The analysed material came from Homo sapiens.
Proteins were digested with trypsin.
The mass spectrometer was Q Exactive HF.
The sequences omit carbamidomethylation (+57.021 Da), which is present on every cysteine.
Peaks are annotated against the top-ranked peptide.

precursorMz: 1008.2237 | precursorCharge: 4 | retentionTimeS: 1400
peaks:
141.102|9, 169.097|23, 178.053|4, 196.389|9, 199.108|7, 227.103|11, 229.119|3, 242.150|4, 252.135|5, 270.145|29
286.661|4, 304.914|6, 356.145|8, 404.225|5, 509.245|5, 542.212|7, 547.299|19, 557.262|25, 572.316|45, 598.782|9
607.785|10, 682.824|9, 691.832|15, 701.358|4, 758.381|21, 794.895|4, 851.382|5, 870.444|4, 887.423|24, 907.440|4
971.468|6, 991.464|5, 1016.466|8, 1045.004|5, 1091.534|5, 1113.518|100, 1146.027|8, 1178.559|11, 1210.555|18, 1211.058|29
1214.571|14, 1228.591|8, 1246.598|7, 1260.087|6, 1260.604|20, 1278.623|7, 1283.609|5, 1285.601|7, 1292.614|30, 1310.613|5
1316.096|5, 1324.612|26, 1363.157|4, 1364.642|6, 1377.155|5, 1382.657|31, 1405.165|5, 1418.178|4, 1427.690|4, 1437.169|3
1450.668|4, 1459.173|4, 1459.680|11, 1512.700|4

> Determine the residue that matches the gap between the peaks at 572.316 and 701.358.
Gap 129.042: glutamate (E), residue mass 129.043.

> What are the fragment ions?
[(404.225, "y3"), (572.316, "y5"), (286.661, "y5²⁺"), (701.358, "y6"), (758.381, "y7"), (887.423, "y8"), (1016.466, "y9"), (1113.518, "y10"), (557.262, "y10²⁺"), (1214.571, "y11"), (607.785, "y11²⁺"), (1285.601, "y12"), (1382.657, "y13"), (691.832, "y13²⁺"), (1450.668, "y26²⁺"), (547.299, "b4"), (870.444, "b7"), (509.245, "b8²⁺"), (907.440, "b15²⁺"), (971.468, "b16²⁺"), (1045.004, "b17²⁺"), (1146.027, "b19²⁺"), (1210.555, "b20²⁺"), (1260.087, "b21²⁺"), (1324.612, "b22²⁺"), (1459.173, "b25²⁺"), (598.782, "y11-H2O²⁺"), (1364.642, "y13-H2O"), (682.824, "y13-H2O²⁺"), (1316.096, "b22-NH3²⁺"), (141.102, "int(PA-CO)"), (169.097, "int(PA)"), (199.108, "int(TP)"), (227.103, "int(PE)"), (229.119, "int(EV)"), (252.135, "int(PAT-H2O)"), (270.145, "int(PAT)"), (356.145, "int(PEE)"), (542.212, "int(PEEGE)"), (1211.058, "b20²⁺ isotope"), (1459.680, "b25²⁺ isotope")]

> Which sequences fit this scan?
RYVQPPEM[+15.9949]IGPM[+15.9949]RPEQFSDEVEPATPEEGEPATQR
Conf.: very strong, 99%

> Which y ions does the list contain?
y3, y5, y6, y7, y8, y9, y10, y11, y12, y13 and y26.

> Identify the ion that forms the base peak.
The peak at m/z 1113.518 is the ion y10, which here means the last 10 residues (PEEGEPATQR), charge 1+.